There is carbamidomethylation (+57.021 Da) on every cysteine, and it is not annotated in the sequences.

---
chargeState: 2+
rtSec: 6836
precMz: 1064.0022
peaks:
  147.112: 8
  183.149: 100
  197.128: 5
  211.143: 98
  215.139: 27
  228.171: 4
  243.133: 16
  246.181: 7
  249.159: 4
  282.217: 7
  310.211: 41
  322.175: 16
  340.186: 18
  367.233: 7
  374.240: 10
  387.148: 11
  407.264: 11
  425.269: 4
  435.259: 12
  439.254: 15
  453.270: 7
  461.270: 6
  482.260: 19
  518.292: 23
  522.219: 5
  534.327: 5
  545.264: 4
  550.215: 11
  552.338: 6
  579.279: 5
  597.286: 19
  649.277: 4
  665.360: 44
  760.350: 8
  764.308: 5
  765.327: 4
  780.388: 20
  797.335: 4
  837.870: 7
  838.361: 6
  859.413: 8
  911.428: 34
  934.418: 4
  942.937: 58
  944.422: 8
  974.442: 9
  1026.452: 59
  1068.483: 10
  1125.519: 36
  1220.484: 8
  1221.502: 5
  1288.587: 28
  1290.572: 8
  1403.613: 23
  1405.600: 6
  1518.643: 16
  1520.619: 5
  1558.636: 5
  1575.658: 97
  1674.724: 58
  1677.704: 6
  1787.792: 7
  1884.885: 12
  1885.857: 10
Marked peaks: y1 +K = 147.112; y2 +V = 246.181; y4 +GA = 374.240; y5 +S = 461.270; y6 +G = 518.292; y7 +F = 665.360; y8 +D = 780.388; y9 +M = 911.428; y10 +D = 1026.452; y11 +V = 1125.519; y12 +Y = 1288.587; y13 +D = 1403.613; y14 +D = 1518.643; y15 +G = 1575.658; y16 +V = 1674.724; y16^2 = 837.870; y18^2 +PI = 942.937; b2 +EI = 243.133; b3 +P = 340.186; b4 +I = 453.270; b5 +V = 552.338; y2-H2O = 228.171; y15-NH3 = 1558.636; y18-NH3^2 = 934.418; b3-H2O = 322.175; b4-H2O = 435.259; b5-H2O = 534.327; a2 = 215.139; int(IP-CO) = 183.149; int(IP) = 211.143; int(PIV) = 310.211; int(PIVG) = 367.233; int(VGDD) = 387.148; int(PIVGD) = 482.260; int(PIVGDD) = 597.286
Ranked matches:
1. EIPIVGDDYVDMDFGSGAVK (confidence 0.99)
Modified residues: none
Elemental formula: C94H143N21O33S
Monoisotopic mass: 2125.9878 Da
Precursor mass error: +1.0 ppm
Share of listed intensity explained: 83%
From protein: Valine--tRNA ligase (valS, A0ABN3ZE92)
Protein positions: 258-277
Measured neutral mass: 2125.990 Da
Stretches of unproven order: E1-I2, G17-A18

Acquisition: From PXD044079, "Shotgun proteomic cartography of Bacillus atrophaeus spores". The sample under study is from Bacillus atrophaeus ATCC 9372. Conditions of this sample: strain: ATCC 9372; material: spores; extract: SDS-PAGE single band, trypsin digest. The protein sample was treated with trypsin for digestion. Acquisition instrument: Q Exactive HF.